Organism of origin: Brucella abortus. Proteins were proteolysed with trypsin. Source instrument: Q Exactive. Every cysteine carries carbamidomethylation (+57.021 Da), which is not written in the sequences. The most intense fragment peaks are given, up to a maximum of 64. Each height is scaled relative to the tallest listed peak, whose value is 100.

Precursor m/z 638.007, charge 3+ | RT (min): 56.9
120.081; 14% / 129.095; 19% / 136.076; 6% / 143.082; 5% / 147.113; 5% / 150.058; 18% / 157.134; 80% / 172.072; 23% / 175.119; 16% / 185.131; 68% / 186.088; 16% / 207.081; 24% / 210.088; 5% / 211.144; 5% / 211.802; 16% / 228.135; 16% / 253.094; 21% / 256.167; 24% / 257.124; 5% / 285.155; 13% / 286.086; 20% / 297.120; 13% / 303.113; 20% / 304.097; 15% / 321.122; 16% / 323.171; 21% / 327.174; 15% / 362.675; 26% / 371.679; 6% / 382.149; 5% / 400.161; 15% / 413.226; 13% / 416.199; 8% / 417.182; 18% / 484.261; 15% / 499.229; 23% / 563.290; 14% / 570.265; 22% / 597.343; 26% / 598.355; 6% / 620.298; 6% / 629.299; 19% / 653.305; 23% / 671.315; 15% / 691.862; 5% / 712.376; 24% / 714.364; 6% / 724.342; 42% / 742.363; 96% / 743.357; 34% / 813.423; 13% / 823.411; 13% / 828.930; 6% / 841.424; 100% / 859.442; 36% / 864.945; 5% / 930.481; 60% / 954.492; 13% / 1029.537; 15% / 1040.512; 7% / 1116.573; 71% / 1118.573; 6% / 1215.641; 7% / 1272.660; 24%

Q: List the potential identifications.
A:
1. ALAAGQQGVSVAFDLATHR (high)

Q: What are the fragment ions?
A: 120.081 -> imm. F | 143.082 -> internal-AA | 157.134 -> a2 | 175.119 -> y1 | 185.131 -> b2 | 186.088 -> internal-GQ | 256.167 -> b3 | 257.124 -> internal-QQ | 285.155 -> internal-QGV | 413.226 -> y3 | 484.261 -> y4 | 597.343 -> y5 | 691.862 -> y13-H2O++ | 712.376 -> y6 | 828.930 -> y16++ | 841.424 -> y7-H2O | 859.442 -> y7 | 930.481 -> y8 | 1029.537 -> y9 | 1116.573 -> y10 | 1215.641 -> y11 | 1272.660 -> y12

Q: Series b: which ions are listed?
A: b2 and b3.

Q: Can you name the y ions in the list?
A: y1, y3, y4, y5, y6, y7, y8, y9, y10, y11, y12 and y16.